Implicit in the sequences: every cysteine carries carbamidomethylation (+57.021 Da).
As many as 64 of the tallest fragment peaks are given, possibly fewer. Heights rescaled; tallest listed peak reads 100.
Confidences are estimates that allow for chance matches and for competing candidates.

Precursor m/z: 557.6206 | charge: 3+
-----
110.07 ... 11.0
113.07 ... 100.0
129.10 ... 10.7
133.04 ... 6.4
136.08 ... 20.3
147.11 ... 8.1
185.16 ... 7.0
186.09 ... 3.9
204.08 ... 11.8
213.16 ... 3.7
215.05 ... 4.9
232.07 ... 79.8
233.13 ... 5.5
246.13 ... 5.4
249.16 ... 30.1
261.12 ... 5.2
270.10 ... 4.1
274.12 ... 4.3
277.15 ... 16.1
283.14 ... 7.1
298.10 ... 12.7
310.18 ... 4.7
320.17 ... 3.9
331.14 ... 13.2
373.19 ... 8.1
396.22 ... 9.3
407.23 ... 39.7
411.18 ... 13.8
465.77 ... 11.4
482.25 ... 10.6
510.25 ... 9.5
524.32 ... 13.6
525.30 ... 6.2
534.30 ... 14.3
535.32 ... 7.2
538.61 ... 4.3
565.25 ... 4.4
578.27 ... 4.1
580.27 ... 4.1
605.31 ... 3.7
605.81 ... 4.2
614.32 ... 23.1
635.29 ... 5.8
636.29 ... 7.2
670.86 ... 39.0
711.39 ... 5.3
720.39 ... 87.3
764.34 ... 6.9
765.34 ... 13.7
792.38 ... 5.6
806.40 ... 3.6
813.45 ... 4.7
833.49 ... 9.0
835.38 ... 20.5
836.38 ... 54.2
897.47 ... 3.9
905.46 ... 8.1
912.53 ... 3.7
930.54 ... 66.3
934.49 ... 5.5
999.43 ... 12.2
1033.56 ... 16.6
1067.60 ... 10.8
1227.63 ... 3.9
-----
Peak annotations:
ion	m/z
H immonium	110.07
y1-H2O	129.10
C(cam) immonium	133.04
Y immonium	136.08
y1	147.11
VL-CO internal	185.16
GQ internal	186.09
a2	204.08
VL internal	213.16
b2	232.07
PY-CO internal	233.13
LC-CO internal	246.13
PY internal	261.12
CH-CO internal	270.10
LC internal	274.12
PGQ internal	283.14
CH internal	298.10
y2	310.18
b3	331.14
VLC internal	373.19
PGQI internal	396.22
y3	407.23
LCH internal	411.18
y8 2+	465.77
VLCH internal	510.25
PGQIK internal	524.32
y9 2+	534.30
y4	535.32
y10-NH3 2+	605.81
y10 2+	614.32
y11 2+	670.86
y12 2+	720.39
y7	833.49
y8	930.54
y9	1067.60
y10	1227.63
Match: [Carbamyl]-GMVLCHPGQIKPYK
Confidence: 60%
Observed mass: 1669.840 Da

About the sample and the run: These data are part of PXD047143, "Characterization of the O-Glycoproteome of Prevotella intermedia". The origin of the sample is Prevotella intermedia ATCC 25611 = DSM 20706. Recorded for this sample: strain: ATCC 25611. The protein sample was treated with trypsin for digestion. Mass spectrometer used: Orbitrap Fusion Lumos.